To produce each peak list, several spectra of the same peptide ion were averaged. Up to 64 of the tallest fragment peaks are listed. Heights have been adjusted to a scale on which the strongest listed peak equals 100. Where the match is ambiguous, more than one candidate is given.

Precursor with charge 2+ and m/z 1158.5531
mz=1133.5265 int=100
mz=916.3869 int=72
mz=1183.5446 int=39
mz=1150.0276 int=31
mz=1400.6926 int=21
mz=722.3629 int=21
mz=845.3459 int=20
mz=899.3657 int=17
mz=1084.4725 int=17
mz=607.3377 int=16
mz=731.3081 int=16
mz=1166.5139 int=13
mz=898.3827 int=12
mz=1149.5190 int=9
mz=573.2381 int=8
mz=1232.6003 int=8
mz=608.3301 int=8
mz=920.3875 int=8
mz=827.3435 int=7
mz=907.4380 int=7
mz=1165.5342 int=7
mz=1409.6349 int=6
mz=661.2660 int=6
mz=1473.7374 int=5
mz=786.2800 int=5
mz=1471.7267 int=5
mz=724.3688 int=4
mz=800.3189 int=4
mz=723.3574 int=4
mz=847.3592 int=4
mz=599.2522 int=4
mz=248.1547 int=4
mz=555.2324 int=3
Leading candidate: AISDDASANAPAVPEGQDPYVTK
Match confidence: fairly high, 90%
PTMs: none | Monoisotopic mass: 2315.0917 Da | Order not fixed by the main ion series: A1-A6, S7-A8, P11-A12, P14-E15, G16-Q17, P19-V21, T22-K23
Peak assignments:
mz,ion
1133.5265,y10
916.3869,b10
1183.5446,b13
1150.0276,precursor-NH3²⁺
1400.6926,y13
722.3629,y6
845.3459,b9
899.3657,b10-NH3
1084.4725,b12
607.3377,y5
731.3081,b8
1166.5139,b13-NH3
898.3827,b10-H2O
1149.5190,precursor-H2O²⁺
573.2381,b6
1232.6003,y11
827.3435,b9-H2O
907.4380,y8
1165.5342,b13-H2O
1409.6349,b15
1471.7267,y14
723.3574,y6 iso1
248.1547,y2
555.2324,b6-H2O

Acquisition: Source organism: Zea mays. Acquired with CID fragmentation.